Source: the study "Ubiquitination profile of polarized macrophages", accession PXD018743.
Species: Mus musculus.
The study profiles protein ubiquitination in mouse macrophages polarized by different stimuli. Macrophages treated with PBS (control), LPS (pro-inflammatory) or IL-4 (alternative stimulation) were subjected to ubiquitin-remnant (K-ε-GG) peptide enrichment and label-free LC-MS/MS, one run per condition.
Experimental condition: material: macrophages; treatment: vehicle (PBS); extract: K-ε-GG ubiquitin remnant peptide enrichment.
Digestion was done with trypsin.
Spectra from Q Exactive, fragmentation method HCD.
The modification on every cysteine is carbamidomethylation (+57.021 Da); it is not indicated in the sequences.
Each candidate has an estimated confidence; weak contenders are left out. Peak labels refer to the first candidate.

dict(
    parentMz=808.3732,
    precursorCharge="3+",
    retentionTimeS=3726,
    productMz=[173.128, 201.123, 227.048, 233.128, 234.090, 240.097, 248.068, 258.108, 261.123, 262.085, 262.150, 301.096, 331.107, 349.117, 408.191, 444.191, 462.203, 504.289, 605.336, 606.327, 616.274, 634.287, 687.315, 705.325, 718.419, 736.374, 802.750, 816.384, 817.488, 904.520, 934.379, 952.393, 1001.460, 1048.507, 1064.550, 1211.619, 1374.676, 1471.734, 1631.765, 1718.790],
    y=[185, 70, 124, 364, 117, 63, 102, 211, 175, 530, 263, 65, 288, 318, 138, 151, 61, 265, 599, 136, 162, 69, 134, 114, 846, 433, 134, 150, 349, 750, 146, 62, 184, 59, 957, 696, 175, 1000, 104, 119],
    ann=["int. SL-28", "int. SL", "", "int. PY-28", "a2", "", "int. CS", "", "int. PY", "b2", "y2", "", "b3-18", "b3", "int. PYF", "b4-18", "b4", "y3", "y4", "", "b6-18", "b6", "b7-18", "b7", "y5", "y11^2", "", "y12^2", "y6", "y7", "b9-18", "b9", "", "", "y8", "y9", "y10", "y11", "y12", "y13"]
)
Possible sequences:
#1 TCSLTAASCPYFCSVLTK(gg)SR, confident
Mods: a diglycine remnant of ubiquitin on K18
Elemental formula: C101H163N29O34S3
Calculated monoisotopic mass: 2422.1079 Da
Precursor error: -4.2 ppm
Intensity explained: 91%
Backbone bonds with an ion: 16 of 19
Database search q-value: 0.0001